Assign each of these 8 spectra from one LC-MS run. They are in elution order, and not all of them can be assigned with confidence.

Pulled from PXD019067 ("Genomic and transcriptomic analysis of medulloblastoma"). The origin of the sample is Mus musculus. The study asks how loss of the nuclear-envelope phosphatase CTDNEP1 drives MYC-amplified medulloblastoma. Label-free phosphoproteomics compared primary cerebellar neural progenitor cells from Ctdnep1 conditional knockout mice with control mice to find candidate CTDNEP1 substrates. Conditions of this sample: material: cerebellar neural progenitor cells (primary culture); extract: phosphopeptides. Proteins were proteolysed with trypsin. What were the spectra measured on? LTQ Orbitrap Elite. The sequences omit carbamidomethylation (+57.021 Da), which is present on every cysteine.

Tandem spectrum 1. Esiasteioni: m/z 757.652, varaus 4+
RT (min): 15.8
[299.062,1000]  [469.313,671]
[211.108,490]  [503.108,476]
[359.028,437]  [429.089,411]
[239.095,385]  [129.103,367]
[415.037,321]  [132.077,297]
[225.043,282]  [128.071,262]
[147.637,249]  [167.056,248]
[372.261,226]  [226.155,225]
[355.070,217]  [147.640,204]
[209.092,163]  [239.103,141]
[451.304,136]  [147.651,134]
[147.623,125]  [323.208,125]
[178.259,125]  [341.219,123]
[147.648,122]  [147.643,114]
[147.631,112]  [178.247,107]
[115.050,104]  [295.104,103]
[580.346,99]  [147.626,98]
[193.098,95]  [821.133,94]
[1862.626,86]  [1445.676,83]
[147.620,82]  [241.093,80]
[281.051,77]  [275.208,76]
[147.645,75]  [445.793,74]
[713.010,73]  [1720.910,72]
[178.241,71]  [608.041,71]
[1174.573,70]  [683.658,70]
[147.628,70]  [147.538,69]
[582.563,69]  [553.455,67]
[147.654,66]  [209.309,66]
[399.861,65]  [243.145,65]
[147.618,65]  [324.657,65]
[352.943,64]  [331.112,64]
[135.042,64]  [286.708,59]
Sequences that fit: no reliable match
Observed mass: 3026.579 Da

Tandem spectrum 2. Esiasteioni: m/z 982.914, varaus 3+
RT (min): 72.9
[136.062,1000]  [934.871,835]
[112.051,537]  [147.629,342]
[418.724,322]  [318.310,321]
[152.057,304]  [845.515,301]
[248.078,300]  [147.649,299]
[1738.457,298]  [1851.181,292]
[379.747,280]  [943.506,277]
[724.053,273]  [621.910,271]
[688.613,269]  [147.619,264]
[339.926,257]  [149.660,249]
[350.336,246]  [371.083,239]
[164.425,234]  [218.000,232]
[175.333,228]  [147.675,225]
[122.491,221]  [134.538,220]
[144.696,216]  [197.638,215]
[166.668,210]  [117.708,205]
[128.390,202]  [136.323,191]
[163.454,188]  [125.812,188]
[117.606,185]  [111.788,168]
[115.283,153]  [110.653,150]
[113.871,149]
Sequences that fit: unknown
Observed mass: 2945.720 Da

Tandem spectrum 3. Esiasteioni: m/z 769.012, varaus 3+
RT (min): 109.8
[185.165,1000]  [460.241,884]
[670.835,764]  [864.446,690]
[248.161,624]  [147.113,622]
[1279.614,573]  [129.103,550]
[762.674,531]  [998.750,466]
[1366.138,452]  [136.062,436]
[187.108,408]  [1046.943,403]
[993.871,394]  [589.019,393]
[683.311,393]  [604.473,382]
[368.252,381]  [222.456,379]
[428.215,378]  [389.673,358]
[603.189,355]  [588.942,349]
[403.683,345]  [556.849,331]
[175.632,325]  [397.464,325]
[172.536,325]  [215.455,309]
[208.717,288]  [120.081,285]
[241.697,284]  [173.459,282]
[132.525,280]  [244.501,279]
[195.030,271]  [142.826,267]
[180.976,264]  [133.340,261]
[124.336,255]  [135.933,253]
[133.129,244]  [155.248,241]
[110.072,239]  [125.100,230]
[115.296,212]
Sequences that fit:
1) VISDS[Phospho]ESDIGGSDVEFKPDTK 35%
2) VIS[Phospho]DSESDIGGSDVEFKPDTK 25%
3) VISDSES[Phospho]DIGGSDVEFKPDTK 25%
Localization is not certain.
Observed mass: 2304.014 Da
Fragment matches (first sequence): imm(F) (120.081) | y1-H2O (129.103) | y1 (147.113) | a2 (185.165) | y2 (248.161) | y4 (460.241) | y7 (864.446) | y19^2+ (1046.943) | y12 (1279.614)

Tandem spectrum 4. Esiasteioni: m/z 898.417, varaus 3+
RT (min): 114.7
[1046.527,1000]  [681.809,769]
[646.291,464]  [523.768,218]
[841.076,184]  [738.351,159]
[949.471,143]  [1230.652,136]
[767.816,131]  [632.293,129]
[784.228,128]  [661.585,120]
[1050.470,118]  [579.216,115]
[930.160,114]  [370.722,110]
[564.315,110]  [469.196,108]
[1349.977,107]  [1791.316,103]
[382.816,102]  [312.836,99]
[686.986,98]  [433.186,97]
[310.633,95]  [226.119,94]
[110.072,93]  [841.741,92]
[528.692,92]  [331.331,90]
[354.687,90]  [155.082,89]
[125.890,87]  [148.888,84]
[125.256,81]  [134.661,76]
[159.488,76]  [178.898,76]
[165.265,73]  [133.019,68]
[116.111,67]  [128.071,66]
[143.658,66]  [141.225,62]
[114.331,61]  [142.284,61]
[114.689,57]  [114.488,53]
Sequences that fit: no peptide assigned
Observed mass: 2692.229 Da

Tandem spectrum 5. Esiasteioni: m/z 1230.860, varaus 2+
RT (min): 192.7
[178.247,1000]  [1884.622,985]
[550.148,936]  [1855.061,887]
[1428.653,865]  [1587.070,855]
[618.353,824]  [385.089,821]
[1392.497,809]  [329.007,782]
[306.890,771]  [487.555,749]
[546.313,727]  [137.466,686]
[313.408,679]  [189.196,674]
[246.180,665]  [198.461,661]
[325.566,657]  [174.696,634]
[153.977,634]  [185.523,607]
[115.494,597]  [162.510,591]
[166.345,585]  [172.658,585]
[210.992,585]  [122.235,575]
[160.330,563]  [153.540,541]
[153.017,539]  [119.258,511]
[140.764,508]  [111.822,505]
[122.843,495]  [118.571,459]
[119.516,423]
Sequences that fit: unassigned
Observed mass: 2459.705 Da

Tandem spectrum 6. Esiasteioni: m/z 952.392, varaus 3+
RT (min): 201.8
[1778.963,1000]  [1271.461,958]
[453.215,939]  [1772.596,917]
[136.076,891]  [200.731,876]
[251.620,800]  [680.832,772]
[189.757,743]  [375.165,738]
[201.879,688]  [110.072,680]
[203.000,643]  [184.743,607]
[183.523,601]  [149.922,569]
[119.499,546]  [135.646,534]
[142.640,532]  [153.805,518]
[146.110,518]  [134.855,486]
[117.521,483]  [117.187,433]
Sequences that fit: no reliable match
Observed mass: 2854.154 Da

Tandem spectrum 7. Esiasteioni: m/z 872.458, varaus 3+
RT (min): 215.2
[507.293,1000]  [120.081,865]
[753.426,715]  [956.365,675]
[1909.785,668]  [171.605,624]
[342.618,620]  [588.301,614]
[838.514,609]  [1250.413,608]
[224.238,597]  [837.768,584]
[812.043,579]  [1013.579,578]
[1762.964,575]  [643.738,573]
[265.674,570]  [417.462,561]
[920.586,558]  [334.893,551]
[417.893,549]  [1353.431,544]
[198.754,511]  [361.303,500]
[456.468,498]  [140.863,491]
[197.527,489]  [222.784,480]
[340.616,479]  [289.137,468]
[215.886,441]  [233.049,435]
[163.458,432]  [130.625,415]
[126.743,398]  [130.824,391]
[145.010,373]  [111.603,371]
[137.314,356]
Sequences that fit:
1) ERPISLGIFPLPAGDGLLT[Phospho]PDTQK 35%
2) something unlisted 65%
Observed mass: 2614.352 Da
Fragment matches: imm(F) (120.081) | b9^2+ (507.293) | y5 (588.301) | b7 (753.426) | b9 (1013.579)

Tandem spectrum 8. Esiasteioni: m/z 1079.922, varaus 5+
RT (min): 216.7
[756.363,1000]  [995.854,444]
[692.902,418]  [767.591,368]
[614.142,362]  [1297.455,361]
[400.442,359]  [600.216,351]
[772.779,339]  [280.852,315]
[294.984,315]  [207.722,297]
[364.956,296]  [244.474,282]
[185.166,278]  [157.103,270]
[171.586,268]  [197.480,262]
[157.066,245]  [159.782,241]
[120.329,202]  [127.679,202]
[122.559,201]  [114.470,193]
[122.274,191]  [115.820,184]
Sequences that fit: no peptide assigned
Observed mass: 5394.574 Da